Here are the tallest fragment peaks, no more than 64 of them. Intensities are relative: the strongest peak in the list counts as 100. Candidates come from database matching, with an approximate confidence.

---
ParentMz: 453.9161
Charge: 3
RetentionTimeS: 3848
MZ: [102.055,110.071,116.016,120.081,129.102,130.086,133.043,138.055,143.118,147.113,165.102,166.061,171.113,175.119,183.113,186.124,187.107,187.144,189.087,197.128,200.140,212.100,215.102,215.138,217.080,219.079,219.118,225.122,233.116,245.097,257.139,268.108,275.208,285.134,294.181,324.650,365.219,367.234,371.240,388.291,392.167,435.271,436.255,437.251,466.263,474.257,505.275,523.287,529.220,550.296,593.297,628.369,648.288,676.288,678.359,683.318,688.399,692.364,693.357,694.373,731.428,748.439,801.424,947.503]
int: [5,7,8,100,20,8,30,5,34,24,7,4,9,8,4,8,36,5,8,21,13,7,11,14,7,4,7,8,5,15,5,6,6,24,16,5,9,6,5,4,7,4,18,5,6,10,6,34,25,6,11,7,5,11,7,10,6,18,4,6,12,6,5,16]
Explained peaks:
  102.055 a1
  129.102 y1-H2O
  130.086 y1-NH3
  147.113 y1
  215.138 a2
  225.122 b2-H2O
  275.208 y2
  388.291 y3
  474.257 y8²⁺
  731.428 y6
  947.503 y8
Call: ELGISEDEVIKK (prob. 90%)
PTMs: none | Formula: C59H102N14O22 | Monoisotopic mass: 1358.7293 Da | Bonds covered: 5 of 11 | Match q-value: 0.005 | Precursor neutral mass: 1358.726 Da
Further peaks fit a co-eluting peptide: FHPM(+15.99)FC(+57.02)GTAFK, 3+, precursor 453.54. Ions: b2 285.134, y2 294.181, y3 365.219, y4 466.263, y5 523.287, b4 529.220, b5 676.288, y6 683.318

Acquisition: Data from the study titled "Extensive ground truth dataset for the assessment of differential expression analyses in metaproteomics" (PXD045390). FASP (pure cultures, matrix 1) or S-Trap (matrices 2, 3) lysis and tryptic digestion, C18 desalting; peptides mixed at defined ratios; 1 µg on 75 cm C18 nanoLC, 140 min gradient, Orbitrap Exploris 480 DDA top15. Enzymatic digestion was performed using trypsin. The measurements used Orbitrap Exploris 480 as the mass spectrometer and HCD for fragmentation.